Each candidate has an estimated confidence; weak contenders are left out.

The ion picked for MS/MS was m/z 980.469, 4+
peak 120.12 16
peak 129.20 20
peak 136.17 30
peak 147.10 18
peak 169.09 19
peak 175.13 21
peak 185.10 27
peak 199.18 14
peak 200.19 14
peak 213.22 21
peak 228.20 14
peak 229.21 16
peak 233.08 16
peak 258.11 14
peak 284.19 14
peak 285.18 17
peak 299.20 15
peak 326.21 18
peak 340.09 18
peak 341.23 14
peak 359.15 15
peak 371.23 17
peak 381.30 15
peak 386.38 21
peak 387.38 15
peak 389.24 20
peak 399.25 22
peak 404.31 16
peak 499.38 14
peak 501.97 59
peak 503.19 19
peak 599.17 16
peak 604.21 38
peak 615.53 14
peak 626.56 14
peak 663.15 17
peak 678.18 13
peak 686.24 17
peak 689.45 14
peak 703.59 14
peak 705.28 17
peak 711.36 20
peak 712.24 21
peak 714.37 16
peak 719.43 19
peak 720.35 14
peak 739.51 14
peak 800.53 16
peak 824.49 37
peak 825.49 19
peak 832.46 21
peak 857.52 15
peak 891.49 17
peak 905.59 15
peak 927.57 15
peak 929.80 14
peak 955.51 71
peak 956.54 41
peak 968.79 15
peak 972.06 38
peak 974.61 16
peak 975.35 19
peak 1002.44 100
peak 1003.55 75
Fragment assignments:
* 1002.44 = y9
* 955.51 = b9
* 501.97 = y9^2
* 956.54 = b9 iso1
* 604.21 = y6
* 824.49 = b8
* 711.36 = b7
* 825.49 = b8 iso1
* 169.09 = b2-NH3
* 719.43 = y7
* 147.10 = y1
* 285.18 = b3
* 120.12 = imm. F
Proposed sequence: KGVTPDIIMPTGNEETETGEKFEDNALPWDSIDAAK
P(correct): 90%
PTMs: none
Chemical formula: C170H264N42O62S
Calculated mass: 3917.8517 Da
Neutral mass: 3917.847 Da
Order taken from the database: K1-V3, T4-I7, P10-L27, P28-W29, S31-A35

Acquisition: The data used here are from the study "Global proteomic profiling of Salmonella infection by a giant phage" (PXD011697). Sample details: organism: Salmonella enterica serovar Typhimurium; material: cells; medium: M9CA medium with glucose. Enzyme: trypsin. The mass spectrometer was Orbitrap Fusion Lumos. Fragment masses are of low resolution, good to about 0.5 m/z.